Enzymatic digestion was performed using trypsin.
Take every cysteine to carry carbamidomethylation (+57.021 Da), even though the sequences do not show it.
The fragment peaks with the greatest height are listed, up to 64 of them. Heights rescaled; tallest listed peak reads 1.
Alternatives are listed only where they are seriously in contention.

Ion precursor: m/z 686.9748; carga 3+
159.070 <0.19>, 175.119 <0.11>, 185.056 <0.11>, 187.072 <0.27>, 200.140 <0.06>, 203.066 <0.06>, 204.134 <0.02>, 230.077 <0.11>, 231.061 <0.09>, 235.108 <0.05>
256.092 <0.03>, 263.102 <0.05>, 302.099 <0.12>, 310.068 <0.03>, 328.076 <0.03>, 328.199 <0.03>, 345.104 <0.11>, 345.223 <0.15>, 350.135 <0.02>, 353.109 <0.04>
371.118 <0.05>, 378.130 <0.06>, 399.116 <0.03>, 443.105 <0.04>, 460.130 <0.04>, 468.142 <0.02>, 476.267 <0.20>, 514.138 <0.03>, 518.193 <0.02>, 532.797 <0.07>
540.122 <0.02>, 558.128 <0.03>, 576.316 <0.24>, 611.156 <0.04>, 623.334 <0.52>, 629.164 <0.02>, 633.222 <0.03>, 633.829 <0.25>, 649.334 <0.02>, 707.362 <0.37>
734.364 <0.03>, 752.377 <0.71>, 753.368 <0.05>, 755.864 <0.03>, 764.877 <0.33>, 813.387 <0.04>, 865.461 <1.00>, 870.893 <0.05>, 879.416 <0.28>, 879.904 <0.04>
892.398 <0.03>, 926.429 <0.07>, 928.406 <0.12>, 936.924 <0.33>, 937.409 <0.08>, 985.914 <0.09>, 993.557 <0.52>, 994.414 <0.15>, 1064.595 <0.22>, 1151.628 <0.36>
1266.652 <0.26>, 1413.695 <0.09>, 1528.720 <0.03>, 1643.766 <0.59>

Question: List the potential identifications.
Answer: ADDNDDFDSAKLEFMGLR
Estimated confidence: near certain, 99%

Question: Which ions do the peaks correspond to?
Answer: 175.12 (y(1)), 345.22 (y(3)), 476.27 (y(4)), 623.33 (y(5)), 752.38 (y(6)), 865.46 (y(7)), 993.56 (y(8)), 1064.60 (y(9)), 532.80 (y(9)++), 1151.63 (y(10)), 576.32 (y(10)++), 1266.65 (y(11)), 633.83 (y(11)++), 707.36 (y(12)++), 764.88 (y(13)++), 1643.77 (y(14)), 879.42 (y(15)++), 936.92 (y(16)++), 187.07 (b(2)), 302.10 (b(3)), 328.20 (y(3)-NH3), 734.36 (y(6)-H2O), 755.86 (y(13)-H2O++), 813.39 (y(14)-H2O++), 870.89 (y(15)-NH3++), 928.41 (y(16)-NH3++), 985.91 (y(17)-NH3++), 399.12 (b(4)-NH3), 514.14 (b(5)-NH3), 629.16 (b(6)-NH3), 185.06 (internal DS-H2O), 200.14 (internal AK), 203.07 (internal DS), 230.08 (internal DN), 231.06 (internal DD), 235.11 (internal DF-CO), 263.10 (internal DF), 345.10 (internal DDN), 350.14 (internal FDS), 378.13 (internal DDF), 460.13 (internal DDND)